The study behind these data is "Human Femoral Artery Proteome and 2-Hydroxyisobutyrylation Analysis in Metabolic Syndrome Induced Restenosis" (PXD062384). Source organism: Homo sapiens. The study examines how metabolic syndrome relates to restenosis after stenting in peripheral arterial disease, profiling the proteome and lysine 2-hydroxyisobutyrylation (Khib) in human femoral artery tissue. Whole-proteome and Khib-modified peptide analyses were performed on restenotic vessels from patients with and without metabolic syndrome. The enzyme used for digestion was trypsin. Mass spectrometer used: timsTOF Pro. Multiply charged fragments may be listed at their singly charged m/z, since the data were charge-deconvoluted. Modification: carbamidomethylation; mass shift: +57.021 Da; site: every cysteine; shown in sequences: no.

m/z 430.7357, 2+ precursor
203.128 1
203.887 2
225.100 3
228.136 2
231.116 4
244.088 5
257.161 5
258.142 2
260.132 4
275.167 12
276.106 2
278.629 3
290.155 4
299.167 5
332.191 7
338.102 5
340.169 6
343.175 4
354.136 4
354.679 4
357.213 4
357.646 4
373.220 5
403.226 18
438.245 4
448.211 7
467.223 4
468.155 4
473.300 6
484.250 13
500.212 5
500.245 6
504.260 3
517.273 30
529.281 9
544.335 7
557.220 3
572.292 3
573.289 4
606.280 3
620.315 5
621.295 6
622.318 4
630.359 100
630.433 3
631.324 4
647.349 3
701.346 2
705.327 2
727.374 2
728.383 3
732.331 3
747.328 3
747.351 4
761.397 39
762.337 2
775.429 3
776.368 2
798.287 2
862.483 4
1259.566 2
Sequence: VMLNAGQK
Est. probability: 99%
Modifications: none | Chemical formula: C36H65N11O11S | Intensity explained: 55% | Bonds covered: 6 of 7 | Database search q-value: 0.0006 | Organism: Homo sapiens | Order not shown by the fragments: Q7-K8
Fragment assignments: y2+ (275.167) | y3+ (332.191) | y4+ (403.226) | y5+ (517.273) | y6+ (630.359) | y7+ (761.397) | b2+ (231.116) | b5+ (529.281) | y2-H2O+ (257.161) | y2-NH3+ (258.142) | y5-NH3+ (500.245) | int. LN (228.136)